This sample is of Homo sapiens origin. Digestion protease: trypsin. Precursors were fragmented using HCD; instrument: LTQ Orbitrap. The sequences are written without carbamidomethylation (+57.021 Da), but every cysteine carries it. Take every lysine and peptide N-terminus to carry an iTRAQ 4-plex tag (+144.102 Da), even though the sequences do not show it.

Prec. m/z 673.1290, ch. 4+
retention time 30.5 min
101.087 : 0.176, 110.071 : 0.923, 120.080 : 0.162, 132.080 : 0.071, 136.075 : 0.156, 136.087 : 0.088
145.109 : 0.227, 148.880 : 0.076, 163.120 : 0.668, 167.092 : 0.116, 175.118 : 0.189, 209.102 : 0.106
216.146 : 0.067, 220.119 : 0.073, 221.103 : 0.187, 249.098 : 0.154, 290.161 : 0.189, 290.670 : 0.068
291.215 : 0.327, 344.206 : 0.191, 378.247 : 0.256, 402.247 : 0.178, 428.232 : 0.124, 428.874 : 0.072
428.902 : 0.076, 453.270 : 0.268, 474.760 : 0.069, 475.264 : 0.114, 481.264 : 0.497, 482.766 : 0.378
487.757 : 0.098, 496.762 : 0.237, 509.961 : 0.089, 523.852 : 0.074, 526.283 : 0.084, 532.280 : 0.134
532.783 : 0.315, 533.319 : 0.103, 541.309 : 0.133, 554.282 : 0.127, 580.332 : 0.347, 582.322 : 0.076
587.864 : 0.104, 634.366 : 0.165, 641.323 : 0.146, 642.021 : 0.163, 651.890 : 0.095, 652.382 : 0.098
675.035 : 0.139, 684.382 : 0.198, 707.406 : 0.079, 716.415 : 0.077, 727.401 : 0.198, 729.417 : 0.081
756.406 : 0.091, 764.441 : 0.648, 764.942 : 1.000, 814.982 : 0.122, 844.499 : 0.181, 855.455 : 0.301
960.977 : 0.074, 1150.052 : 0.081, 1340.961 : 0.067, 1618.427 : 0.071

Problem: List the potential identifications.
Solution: AQHVFQHAVPQEGKPITNQK
Estimated confidence: confident, 99%
Also possible: none close

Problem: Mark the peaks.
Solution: immonium H = 110.071 | immonium F = 120.080 | whole tag = 145.109 | int. HA = 209.102 | b1 = 216.146 | b4²⁺ = 290.670 | y1 = 291.215 | b2 = 344.206 | y2-NH3 = 402.247 | b6²⁺ = 428.232 | a3 = 453.270 | b3 = 481.264 | b7-H2O²⁺ = 487.757 | b7²⁺ = 496.762 | y11³⁺ = 509.961 | b8²⁺ = 532.280 | y3 = 533.319 | b4 = 580.332 | y4 = 634.366 | y9²⁺ = 651.890 | int. PQEGK = 684.382 | y10-NH3²⁺ = 707.406 | b5 = 727.401 | y11²⁺ = 764.441 | y11²⁺ isotope = 764.942 | y6 = 844.499 | b6 = 855.455

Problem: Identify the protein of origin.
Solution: Bleomycin hydrolase (BLMH, Q13867), residues 49 to 68.

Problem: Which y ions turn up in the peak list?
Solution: y1, y3, y4, y6, y9 and y11.

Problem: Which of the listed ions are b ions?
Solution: b1, b2, b3, b4, b5, b6, b7 and b8.